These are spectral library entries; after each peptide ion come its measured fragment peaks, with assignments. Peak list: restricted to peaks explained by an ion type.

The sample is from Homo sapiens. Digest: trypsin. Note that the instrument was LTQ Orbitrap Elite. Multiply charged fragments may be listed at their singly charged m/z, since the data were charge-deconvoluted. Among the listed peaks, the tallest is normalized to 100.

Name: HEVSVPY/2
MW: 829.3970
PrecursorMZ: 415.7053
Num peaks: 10
110.071 17 immonium H
267.108 29 b2
279.134 100 y2
348.166 13 b3-H2O
366.179 18 b3
435.199 33 b4-H2O
453.208 20 b4
524.285 9 a5
534.267 31 b5-H2O
552.281 29 b5
Estimated confidence: 98%

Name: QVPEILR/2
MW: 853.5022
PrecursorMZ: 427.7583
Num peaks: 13
175.120 4 y1
199.108 1 int. PE-CO
200.139 25 a2
210.124 7 b2-H2O
211.107 2 b2-NH3
227.103 4 int. PE
228.134 4 b2
288.204 2 y2
340.185 2 int. PEI
401.287 7 y3
530.329 7 y4
610.355 2 y5-NH3
627.382 100 y5
Estimated confidence: 99%

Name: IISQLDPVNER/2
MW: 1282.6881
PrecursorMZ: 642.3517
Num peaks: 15
175.119 4 y1
199.181 64 a2
216.098 31 int. SQ
227.175 32 b2
314.208 8 b3
329.182 13 int. ISQ
418.206 4 y3
424.257 3 b4-H2O
442.265 13 b4
444.211 10 int. SQLD
555.353 5 b5
614.326 100 y5
729.353 24 y6
842.434 17 y7
970.495 3 y8
Estimated confidence: 99%

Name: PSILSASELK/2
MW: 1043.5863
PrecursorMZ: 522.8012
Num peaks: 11
129.102 27 y1-H2O
147.113 33 y1
157.097 48 a2
185.093 88 b2
260.197 24 y2
280.164 50 b3-H2O
298.176 39 b3
634.340 87 y6
747.432 86 y7
860.508 43 y8
947.549 100 y9
Estimated confidence: 99%